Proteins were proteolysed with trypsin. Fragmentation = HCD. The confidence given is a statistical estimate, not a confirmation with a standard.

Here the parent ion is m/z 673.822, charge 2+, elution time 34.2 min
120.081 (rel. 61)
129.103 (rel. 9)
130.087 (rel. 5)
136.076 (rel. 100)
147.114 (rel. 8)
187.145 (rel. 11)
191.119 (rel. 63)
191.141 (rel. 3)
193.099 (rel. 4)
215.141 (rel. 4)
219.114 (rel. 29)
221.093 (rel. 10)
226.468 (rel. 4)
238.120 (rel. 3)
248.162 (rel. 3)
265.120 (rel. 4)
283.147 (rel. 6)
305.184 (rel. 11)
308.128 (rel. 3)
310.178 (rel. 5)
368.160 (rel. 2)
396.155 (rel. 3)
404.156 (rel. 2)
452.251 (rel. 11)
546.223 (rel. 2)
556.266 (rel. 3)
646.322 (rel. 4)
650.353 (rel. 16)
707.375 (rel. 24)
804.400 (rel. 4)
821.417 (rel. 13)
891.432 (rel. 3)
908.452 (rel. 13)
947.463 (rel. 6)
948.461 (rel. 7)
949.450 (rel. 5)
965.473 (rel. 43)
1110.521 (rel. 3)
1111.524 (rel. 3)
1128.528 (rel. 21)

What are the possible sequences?
1. AFYGSNGPTFGTK (99%)

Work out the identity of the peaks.
mz,ion
120.081,imm F
129.103,y1-H2O
130.087,y1-NH3
136.076,imm Y
147.114,y1
191.119,a2
193.099,internal-YG-CO
219.114,b2
221.093,internal-YG
248.162,y2
305.184,y3
308.128,internal-YGS
368.160,internal-FYG
452.251,y4
556.266,y11-NH3 2+
650.353,y6
707.375,y7
804.400,y8-NH3
821.417,y8
891.432,y9-NH3
908.452,y9
947.463,y10-H2O
965.473,y10
1110.521,y11-H2O
1111.524,y11-NH3
1128.528,y11

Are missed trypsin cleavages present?
No missed cleavages.

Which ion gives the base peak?
Ion: imm Y. m/z: 136.076. Corresponds to the immonium ion of tyrosine.